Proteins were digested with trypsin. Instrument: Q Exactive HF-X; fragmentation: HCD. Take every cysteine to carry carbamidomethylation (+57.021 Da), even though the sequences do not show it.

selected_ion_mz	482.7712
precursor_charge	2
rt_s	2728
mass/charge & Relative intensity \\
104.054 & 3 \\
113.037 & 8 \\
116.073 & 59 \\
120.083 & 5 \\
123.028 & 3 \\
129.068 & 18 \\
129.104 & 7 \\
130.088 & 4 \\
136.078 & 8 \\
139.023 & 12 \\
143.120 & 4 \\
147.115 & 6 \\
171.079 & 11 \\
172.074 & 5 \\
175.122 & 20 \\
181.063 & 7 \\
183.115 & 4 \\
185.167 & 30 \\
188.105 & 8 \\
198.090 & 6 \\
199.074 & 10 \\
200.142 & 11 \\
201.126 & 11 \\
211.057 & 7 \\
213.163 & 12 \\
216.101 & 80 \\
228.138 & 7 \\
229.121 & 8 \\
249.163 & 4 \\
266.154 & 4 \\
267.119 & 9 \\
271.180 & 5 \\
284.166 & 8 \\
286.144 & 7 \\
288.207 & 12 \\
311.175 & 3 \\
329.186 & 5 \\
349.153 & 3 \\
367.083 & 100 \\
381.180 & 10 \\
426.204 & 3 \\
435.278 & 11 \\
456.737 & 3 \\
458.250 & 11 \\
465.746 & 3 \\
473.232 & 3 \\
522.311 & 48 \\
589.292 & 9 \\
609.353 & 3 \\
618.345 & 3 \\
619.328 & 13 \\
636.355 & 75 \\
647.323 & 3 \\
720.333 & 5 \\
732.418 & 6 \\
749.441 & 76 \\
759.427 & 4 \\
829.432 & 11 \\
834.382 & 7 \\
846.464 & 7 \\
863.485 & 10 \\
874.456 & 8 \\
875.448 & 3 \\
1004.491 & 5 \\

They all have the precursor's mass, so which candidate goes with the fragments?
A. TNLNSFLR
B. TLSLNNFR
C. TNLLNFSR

A: TNLNSFLR.

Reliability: secure, 99%
Annotated peaks: 120.083 (Imm-F), 175.122 (y1), 188.105 (a2), 198.090 (b2-H2O), 199.074 (b2-NH3), 200.142 (internal NL-CO), 216.101 (b2), 228.138 (internal NL), 271.180 (y2-NH3), 288.207 (y2), 311.175 (b3-H2O), 329.186 (b3), 349.153 (internal NSF), 426.204 (b4-NH3), 435.278 (y3), 522.311 (y4), 618.345 (y5-H2O), 619.328 (y5-NH3), 636.355 (y5), 732.418 (y6-NH3), 749.441 (y6), 846.464 (y7-NH3), 863.485 (y7)